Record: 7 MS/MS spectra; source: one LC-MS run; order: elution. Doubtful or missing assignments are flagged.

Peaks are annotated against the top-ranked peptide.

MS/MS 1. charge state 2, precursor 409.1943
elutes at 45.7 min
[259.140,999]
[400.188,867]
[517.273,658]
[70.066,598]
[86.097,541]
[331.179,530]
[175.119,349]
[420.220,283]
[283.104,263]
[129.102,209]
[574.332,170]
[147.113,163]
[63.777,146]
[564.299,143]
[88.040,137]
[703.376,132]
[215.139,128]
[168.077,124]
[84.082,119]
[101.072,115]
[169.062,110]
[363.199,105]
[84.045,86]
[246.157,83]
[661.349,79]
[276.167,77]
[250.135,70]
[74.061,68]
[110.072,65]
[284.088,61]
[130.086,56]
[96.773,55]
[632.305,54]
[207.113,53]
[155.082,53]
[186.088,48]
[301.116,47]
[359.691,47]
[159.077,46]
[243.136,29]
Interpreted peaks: 70.066 (immonium P), 74.061 (immonium T), 84.045 (immonium Q-NH3), 88.040 (immonium D), 101.072 (a1), 155.082 (internal PG), 168.077 (b2-H2O), 169.062 (b2-NH3), 175.119 (y1), 186.088 (b2), 250.135 (y5-H2O++), 259.140 (y5++), 276.167 (y2), 283.104 (b3-H2O), 284.088 (b3-NH3), 301.116 (b3), 363.199 (y3), 400.188 (precursor-H2O++), 420.220 (y4), 517.273 (y5), 632.305 (y6)
Best candidate: QGDPGSTR
Certainty: 99%
Modified residues: none | Calculated mass: 816.3726 Da | Measured neutral mass: 816.374 Da

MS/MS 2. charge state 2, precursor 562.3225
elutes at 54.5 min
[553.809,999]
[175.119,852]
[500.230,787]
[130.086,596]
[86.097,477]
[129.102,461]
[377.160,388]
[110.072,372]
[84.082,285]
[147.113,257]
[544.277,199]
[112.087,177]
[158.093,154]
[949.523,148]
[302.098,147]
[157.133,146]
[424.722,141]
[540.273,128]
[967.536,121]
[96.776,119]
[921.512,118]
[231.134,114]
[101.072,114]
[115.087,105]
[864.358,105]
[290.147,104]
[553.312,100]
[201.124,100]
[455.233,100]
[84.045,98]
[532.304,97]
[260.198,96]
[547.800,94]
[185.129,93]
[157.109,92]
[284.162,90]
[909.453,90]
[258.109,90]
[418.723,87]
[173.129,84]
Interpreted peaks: 84.045 (immonium E-H2O), 86.097 (immonium L/I), 101.072 (immonium Q), 110.072 (immonium H), 112.087 (immonium R-NH3), 157.109 (y1-H2O), 158.093 (y1-NH3), 175.119 (y1), 418.723 (b7++), 553.312 (precursor-H2O++), 553.809 (precursor-NH3++), 949.523 (b8), 967.536 (y8)
Best candidate: REQVVSHLR
Certainty: 90%
Modified residues: none | Calculated mass: 1122.6258 Da | Measured neutral mass: 1122.630 Da

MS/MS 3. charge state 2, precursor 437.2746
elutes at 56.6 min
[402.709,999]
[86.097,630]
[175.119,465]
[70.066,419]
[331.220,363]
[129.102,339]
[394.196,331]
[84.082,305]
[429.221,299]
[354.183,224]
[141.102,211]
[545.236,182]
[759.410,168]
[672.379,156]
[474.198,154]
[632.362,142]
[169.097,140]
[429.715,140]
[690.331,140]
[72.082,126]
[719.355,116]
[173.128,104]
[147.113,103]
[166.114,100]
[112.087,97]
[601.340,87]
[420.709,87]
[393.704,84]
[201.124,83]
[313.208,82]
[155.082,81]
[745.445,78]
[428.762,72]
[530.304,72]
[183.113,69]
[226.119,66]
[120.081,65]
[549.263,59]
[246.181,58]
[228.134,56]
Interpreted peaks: 72.082 (immonium V), 84.082 (immonium K-NH3), 86.097 (immonium L/I), 129.102 (y1-H2O), 147.113 (y1), 246.181 (y2), 428.762 (precursor-NH3++), 632.362 (y6), 745.445 (y7)
Best candidate: KITEGVVK
Certainty: 95%
Modified residues: none | Calculated mass: 872.5331 Da | Measured neutral mass: 872.535 Da
Apparently also in the isolation window: ISAAVQQR, charge 2, m/z 436.75; its peaks: 175.119 (y1), 201.124 (b2), 530.304 (y4), 601.340 (y5), 672.379 (y6), 759.410 (y7)

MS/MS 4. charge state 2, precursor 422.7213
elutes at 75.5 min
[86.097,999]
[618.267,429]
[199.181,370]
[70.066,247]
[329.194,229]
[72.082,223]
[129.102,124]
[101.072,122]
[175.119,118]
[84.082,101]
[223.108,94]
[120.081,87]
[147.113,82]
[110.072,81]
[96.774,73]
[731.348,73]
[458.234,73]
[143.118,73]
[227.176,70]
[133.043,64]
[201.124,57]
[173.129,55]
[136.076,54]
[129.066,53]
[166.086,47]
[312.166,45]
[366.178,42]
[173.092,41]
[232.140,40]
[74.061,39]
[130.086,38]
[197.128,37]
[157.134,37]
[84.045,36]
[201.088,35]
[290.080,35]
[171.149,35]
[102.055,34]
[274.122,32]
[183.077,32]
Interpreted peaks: 70.066 (immonium P), 84.045 (immonium E-H2O), 86.097 (immonium L/I), 102.055 (immonium E), 133.043 (immonium C(cam)), 175.119 (y1), 199.181 (a2), 227.176 (b2), 232.140 (y2), 274.122 (internal IC(cam)), 290.080 (internal C(cam)E), 312.166 (y3-NH3), 329.194 (y3), 366.178 (y6++), 458.234 (y4), 618.267 (y5), 731.348 (y6)
Best candidate: LIC(cam)EPGR
Certainty: 50%
Competing matches: LLC(cam)EPGR (50%)
The I/L forms fit the peaks equally well.
Measured neutral mass: 843.428 Da

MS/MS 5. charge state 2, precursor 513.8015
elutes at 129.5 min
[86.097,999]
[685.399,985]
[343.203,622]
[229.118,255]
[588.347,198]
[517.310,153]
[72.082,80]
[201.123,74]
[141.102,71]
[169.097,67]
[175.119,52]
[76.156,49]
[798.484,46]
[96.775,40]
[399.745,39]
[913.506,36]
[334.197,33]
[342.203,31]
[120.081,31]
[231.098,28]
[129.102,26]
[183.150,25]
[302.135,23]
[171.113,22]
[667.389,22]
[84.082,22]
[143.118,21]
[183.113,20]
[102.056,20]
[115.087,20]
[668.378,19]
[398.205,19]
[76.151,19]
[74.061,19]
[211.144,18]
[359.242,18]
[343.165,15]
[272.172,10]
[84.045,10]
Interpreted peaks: 74.061 (immonium T), 86.097 (immonium L/I), 141.102 (internal PA-CO), 169.097 (internal PA), 175.119 (y1), 183.150 (internal IP-CO), 201.123 (a2), 211.144 (internal IP), 229.118 (b2), 334.197 (y7-H2O++), 342.203 (b3), 343.203 (y7++), 359.242 (y3), 398.205 (internal PAGTA), 399.745 (y8++), 517.310 (y5), 588.347 (y6), 667.389 (y7-H2O), 668.378 (y7-NH3), 685.399 (y7), 798.484 (y8), 913.506 (y9)
Best candidate: LDIPAGTAIR
Certainty: 99%
Modified residues: none | Calculated mass: 1025.5869 Da | Measured neutral mass: 1025.588 Da

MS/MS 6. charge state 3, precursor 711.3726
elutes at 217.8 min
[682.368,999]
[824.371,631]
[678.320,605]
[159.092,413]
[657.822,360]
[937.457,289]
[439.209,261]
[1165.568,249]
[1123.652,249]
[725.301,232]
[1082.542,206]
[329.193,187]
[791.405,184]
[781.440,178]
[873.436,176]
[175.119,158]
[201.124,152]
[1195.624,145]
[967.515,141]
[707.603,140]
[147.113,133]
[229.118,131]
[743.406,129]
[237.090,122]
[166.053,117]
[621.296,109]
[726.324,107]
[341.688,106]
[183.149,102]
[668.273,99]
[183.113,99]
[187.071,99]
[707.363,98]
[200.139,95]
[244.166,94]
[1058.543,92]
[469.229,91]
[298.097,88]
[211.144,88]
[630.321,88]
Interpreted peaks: 147.113 (y1), 159.092 (immonium W), 187.071 (internal EG), 201.124 (internal ID-CO), 229.118 (internal ID), 244.166 (y2), 298.097 (b2), 341.688 (y6++), 439.209 (internal PGHF), 469.229 (b9++), 682.368 (y6), 725.301 (b7), 781.440 (y7), 824.371 (b8), 937.457 (b9), 967.515 (y8), 1082.542 (y9), 1165.568 (b11), 1195.624 (y10)
Best candidate: C(cam)HAEGLGVIIDWVPGHFPK
Certainty: 30%
Competing matches: C(cam)HAEGIGVIIDWVPGHFPK (30%); C(cam)HAEGIGVILDWVPGHFPK (30%)
The I/L forms fit the peaks equally well.
Measured neutral mass: 2131.096 Da

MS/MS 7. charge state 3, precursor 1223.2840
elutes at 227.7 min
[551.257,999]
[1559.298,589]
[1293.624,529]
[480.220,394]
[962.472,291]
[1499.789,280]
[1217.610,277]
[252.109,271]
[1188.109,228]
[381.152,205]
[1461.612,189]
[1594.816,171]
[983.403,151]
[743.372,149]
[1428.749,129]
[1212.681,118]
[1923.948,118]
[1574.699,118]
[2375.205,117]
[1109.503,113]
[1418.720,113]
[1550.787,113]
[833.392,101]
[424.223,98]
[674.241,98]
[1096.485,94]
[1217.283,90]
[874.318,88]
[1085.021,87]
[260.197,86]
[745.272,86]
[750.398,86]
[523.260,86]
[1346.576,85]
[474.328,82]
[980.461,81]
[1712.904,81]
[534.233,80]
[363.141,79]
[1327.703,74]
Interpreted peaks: 252.109 (b2), 260.197 (y2), 363.141 (b3-H2O), 381.152 (b3), 480.220 (b4), 523.260 (a5), 534.233 (b5-NH3), 551.257 (b5), 750.398 (y13++), 833.392 (b8), 980.461 (b9), 1085.021 (b20++), 1109.503 (b10), 1188.109 (y21++), 1217.283 (precursor-H2O+++), 1217.610 (precursor-NH3+++), 1293.624 (b12), 1428.749 (y12), 1499.789 (y13), 1550.787 (y28-NH3++), 1559.298 (y28++), 1594.816 (y29++), 1712.904 (y15), 2375.205 (y21)
Best candidate: HNEVAPGQFEIAPFFEAANVASDHQQLIM(ox)TVLK
Certainty: 90%
Modified residues: oxidation on M29 | Calculated mass: 3666.8141 Da | Measured neutral mass: 3666.830 Da

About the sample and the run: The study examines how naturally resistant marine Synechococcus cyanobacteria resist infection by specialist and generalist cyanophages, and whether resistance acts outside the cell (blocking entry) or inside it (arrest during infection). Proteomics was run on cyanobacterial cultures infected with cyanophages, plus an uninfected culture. The sample: organism: Synechococcus; treatment: cyanophage infection. Digestion enzyme: trypsin. Instrument: Q Exactive (fragmentation by HCD).